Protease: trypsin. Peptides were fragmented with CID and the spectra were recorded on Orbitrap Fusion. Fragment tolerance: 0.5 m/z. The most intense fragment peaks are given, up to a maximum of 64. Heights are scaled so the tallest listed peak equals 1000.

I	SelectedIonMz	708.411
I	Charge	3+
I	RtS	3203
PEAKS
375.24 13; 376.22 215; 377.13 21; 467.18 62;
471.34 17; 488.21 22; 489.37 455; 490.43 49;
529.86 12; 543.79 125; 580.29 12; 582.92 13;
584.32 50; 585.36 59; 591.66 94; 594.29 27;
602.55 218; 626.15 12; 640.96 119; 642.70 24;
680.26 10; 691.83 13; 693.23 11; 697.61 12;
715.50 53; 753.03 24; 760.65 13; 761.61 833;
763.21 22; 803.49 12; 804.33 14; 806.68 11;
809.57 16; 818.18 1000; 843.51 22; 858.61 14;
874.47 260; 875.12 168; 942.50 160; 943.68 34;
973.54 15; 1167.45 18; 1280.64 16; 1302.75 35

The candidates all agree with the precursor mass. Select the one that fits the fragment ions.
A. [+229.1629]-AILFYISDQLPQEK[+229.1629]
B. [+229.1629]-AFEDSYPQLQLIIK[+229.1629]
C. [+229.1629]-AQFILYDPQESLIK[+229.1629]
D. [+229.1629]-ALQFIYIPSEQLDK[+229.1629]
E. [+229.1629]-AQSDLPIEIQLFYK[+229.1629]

The answer is B, [+229.1629]-AFEDSYPQLQLIIK[+229.1629]. The number of matched b and y ions is 4 for A, 9 for B, 5 for C, 2 for D and 3 for E.

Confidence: 99%
Labelled peaks: 376.22 is y1 +K[+229.1629]; 489.37 is y2 +I; 602.55 is y3 +I; 715.50 is y4 +L; 843.51 is y5 +Q; 591.66 is y8^2 +PQL; 942.50 is b6; 1280.64 is b9 +PQL; 640.96 is b9^2; 761.61 is b11^2 +QL; 818.18 is b12^2 +I; 874.47 is b13^2 +I; 585.36 is y3-NH3; 377.13 is y1 M+1; 490.43 is y2 M+1; 943.68 is b6 M+1